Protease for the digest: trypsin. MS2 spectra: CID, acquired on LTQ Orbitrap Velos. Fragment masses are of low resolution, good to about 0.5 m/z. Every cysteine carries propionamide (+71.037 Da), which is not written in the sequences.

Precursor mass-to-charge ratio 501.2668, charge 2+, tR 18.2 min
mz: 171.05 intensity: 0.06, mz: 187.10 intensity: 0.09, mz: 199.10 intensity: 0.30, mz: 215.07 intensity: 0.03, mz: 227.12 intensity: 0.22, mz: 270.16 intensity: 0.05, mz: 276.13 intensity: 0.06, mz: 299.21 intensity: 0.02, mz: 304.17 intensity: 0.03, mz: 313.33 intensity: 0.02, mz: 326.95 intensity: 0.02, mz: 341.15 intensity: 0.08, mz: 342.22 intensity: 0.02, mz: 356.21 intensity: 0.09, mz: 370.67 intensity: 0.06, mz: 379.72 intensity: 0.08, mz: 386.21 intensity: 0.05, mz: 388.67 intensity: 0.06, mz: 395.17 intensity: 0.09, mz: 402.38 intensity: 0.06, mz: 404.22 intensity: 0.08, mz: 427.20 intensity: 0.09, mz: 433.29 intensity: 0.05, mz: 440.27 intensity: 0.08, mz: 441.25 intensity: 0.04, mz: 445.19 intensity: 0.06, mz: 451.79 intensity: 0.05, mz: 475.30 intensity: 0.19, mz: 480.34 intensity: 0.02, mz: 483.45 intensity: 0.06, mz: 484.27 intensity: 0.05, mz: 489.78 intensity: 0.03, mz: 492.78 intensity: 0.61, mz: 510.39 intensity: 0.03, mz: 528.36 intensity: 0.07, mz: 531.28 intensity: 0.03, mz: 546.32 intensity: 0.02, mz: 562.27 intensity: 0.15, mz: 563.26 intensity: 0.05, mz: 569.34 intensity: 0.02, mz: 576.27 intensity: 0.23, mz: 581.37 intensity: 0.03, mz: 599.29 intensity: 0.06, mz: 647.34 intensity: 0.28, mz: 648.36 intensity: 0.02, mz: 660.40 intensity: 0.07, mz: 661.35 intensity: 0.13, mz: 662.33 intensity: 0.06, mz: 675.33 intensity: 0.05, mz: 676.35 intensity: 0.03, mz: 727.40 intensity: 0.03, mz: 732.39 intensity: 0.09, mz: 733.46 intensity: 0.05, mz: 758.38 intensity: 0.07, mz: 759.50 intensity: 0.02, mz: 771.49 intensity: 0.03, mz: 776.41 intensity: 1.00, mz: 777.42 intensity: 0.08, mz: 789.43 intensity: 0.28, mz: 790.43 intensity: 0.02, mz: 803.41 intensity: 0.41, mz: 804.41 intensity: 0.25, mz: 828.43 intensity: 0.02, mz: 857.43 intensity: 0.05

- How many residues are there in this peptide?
  It has 9 residues.

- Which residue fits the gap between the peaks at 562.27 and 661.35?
  They sit 99.08 apart, and that matches valine (V) (residue mass 99.07).

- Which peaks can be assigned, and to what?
  * 304.17 = y2
* 433.29 = y3
* 562.27 = y4
* 661.35 = y5
* 732.39 = y6
* 803.41 = y7
* 451.79 = y8^2+
* 199.10 = b2
* 270.16 = b3
* 341.15 = b4
* 440.27 = b5
* 569.34 = b6
* 563.26 = y4 isotope
* 662.33 = y5 isotope
* 733.46 = y6 isotope
* 804.41 = y7 isotope

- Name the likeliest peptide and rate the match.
  VVAAVEEER (99%)

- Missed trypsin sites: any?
  Zero missed sites.

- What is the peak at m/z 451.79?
  What appears at m/z 451.79 is y8^2+, namely the last 8 residues (VAAVEEER), charge 2+.

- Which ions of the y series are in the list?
  y2, y3, y4, y5, y6, y7 and y8.

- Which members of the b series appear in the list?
  b2, b3, b4, b5 and b6.